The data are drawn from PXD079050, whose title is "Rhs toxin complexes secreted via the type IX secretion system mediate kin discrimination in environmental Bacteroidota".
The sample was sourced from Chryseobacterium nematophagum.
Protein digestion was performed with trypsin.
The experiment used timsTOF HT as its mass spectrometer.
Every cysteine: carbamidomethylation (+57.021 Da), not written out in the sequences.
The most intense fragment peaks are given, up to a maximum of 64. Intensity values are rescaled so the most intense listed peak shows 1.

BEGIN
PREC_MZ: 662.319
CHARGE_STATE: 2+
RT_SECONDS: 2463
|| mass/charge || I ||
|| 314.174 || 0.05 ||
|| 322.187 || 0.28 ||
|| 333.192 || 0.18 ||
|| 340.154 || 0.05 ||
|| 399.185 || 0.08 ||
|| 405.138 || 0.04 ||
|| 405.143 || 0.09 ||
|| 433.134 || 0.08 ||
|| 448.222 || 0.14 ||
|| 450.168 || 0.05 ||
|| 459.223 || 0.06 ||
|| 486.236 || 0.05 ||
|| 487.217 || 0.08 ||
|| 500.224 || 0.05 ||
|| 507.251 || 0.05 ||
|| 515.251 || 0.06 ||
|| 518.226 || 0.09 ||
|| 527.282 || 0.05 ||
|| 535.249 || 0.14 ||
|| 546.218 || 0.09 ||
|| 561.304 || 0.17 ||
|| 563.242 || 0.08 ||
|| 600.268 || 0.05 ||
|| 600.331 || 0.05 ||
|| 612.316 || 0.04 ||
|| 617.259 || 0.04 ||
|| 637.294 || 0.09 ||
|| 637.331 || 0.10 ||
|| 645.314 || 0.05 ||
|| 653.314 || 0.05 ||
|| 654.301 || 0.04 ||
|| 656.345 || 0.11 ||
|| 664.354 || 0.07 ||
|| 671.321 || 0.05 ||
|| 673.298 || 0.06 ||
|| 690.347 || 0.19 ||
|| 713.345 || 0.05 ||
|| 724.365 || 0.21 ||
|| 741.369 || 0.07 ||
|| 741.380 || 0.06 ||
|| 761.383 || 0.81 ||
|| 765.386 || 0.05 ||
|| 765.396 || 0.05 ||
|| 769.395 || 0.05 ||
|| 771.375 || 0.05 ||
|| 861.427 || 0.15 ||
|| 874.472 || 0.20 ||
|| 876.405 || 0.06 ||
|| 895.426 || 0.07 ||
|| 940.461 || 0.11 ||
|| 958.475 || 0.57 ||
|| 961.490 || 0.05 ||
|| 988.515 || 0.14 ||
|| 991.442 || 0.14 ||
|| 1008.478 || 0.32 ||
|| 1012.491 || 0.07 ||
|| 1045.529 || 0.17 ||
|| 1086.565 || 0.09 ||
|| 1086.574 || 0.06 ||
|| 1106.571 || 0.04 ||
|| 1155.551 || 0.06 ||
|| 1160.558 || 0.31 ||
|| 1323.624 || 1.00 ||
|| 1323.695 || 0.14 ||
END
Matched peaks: 333.192 [y(2)]; 448.222 [y(3)]; 561.304 [y(4)]; 690.347 [y(5)]; 761.383 [y(6)]; 874.472 [y(7)]; 988.515 [y(8)]; 1045.529 [y(9)]; 1160.558 [y(10)]; 450.168 [b(4)]; 563.242 [b(5)]; 876.405 [b(8)]; 991.442 [b(9)]; 486.236 [y(8)-NH3^2+]; 433.134 [b(4)-NH3]; 546.218 [b(5)-NH3]; 617.259 [b(6)-NH3]; 535.249 [a(5)]; 653.314 [parent-H2O^2+]; 1323.624 [parent]; 314.174 [internal IAE]
Candidates:
#1 YN[Deamidated]GNIAEIDWK (99%)
PTMs: deamidation on N2; Monoisotopic mass: 1322.6143 Da; Explained intensity: 51%; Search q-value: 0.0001; Order not shown by the fragments: W10-K11